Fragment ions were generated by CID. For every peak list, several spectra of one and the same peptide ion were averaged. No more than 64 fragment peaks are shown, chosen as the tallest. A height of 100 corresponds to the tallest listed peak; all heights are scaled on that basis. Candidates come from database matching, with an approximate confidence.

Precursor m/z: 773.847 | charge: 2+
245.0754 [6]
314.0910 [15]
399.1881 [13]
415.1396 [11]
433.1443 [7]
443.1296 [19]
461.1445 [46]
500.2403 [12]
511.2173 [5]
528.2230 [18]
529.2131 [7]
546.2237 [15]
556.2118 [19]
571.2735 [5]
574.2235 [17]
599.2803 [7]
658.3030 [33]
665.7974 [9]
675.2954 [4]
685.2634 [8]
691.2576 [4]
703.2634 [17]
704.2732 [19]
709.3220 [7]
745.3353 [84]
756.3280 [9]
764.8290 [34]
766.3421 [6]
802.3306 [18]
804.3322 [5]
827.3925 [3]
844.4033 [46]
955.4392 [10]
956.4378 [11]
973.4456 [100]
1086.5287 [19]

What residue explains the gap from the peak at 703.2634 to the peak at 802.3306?
Gap of 99.0672 observed, consistent with residue mass 99.0684 for valine (V).

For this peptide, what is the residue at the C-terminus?
Lysine (K).

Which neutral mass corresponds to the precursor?
With 1.00728 as the proton mass, (m/z − 1.00728) × 2 = 1545.679 Da.

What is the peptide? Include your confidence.
* ESDEIEVSSATHDK 0.99

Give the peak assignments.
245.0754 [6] int(DE)
314.0910 [15] b_3-H2O
399.1881 [13] y_3
415.1396 [11] unassigned
433.1443 [7] a_4
443.1296 [19] b_4-H2O
461.1445 [46] b_4
500.2403 [12] y_4
511.2173 [5] unassigned
528.2230 [18] unassigned
529.2131 [7] unassigned
546.2237 [15] a_5
556.2118 [19] b_5-H2O
571.2735 [5] y_5
574.2235 [17] b_5
599.2803 [7] y_11-H2O 2+
658.3030 [33] y_6
665.7974 [9] y_12 2+
675.2954 [4] unassigned
685.2634 [8] b_6-H2O
691.2576 [4] unassigned
703.2634 [17] b_6
704.2732 [19] unassigned
709.3220 [7] y_13 2+
745.3353 [84] y_7
756.3280 [9] unassigned
764.8290 [34] precursor-H2O 2+
766.3421 [6] unassigned
802.3306 [18] b_7
804.3322 [5] unassigned
827.3925 [3] y_8-NH3
844.4033 [46] y_8
955.4392 [10] y_9-H2O
956.4378 [11] y_9-H2O isotope
973.4456 [100] y_9
1086.5287 [19] y_10